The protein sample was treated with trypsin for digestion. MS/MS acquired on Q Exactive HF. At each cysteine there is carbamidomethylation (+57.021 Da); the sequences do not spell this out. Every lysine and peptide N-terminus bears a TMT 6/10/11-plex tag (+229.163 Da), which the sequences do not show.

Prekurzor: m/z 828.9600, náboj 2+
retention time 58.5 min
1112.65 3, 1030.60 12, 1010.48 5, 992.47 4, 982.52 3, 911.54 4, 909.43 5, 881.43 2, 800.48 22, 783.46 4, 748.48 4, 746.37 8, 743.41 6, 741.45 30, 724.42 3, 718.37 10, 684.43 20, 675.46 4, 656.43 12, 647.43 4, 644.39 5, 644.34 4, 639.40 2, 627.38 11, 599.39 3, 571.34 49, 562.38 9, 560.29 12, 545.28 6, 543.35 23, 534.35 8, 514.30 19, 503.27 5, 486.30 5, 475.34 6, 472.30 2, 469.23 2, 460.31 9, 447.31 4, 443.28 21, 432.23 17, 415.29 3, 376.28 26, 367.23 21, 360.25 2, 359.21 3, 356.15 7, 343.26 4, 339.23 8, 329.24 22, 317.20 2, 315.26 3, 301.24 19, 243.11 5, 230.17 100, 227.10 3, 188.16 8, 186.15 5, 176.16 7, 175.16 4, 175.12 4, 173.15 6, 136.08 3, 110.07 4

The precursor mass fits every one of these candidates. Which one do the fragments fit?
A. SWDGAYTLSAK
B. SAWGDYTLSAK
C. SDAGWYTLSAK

C, namely SDAGWYTLSAK. For the b and y ions, the match counts are 10 for A, 10 for B and 13 for C.

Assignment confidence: very strong, 99%
Fragment ions: 136.08 [Imm-Y], 230.17 [tag ion], 317.20 [b1], 376.28 [y1], 432.23 [b2], 447.31 [y2], 503.27 [b3], 534.35 [y3], 560.29 [b4], 647.43 [y4], 718.37 [a5], 746.37 [b5], 748.48 [y5], 881.43 [a6], 909.43 [b6], 911.54 [y6], 992.47 [b7-H2O], 1010.48 [b7]
Likely also present: HFLPEEISVK (2+), giving 475.34 [y2], 514.30 [b2], 562.38 [y3], 627.38 [b3], 675.46 [y4], 982.52 [b6], 1030.60 [y7]